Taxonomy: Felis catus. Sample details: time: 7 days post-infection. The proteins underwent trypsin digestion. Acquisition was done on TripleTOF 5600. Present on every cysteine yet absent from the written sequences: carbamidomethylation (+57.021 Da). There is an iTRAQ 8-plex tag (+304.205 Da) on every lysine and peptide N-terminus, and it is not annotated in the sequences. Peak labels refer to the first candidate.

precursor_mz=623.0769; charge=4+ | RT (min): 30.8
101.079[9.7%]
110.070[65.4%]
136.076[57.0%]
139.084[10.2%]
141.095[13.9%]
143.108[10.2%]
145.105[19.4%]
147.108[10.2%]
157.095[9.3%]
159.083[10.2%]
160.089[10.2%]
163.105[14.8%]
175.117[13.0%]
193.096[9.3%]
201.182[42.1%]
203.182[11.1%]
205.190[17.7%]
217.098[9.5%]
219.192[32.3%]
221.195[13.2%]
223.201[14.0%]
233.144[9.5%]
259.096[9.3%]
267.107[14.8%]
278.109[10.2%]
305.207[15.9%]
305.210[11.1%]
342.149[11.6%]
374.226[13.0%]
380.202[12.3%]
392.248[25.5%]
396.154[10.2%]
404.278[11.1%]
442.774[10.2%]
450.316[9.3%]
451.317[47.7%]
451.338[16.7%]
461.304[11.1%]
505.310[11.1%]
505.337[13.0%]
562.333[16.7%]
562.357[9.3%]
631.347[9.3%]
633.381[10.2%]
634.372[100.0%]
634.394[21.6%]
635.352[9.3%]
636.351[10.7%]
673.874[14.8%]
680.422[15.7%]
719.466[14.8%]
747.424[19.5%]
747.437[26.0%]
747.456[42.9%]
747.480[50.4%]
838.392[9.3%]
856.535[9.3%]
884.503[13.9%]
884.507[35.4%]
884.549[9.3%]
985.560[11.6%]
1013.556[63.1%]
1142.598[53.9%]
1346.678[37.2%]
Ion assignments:
ion	m/z
y1	451.317
y3	680.422
b1	392.248
b2	505.337
b3	634.372
b4	747.456
b5	884.507
b6	1013.556
b7	1142.598
b9	1346.678
y2-NH3	562.357
a6	985.560
internal HE	267.107
internal HEE	396.154
imm(H)	110.070
imm(Y)	136.076
cleaved tag	305.210
Sequence: SLELHEEFGYNADTQK - 99%
Modifications: only the fixed ones
Monoisotopic mass: 2488.2695 Da
Error: +3.6 ppm
Bond coverage: 10 of 15
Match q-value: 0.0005
Protein match: AH domain-containing protein (ARFIP1, A0ABI7ZCG1)
Species: Felis catus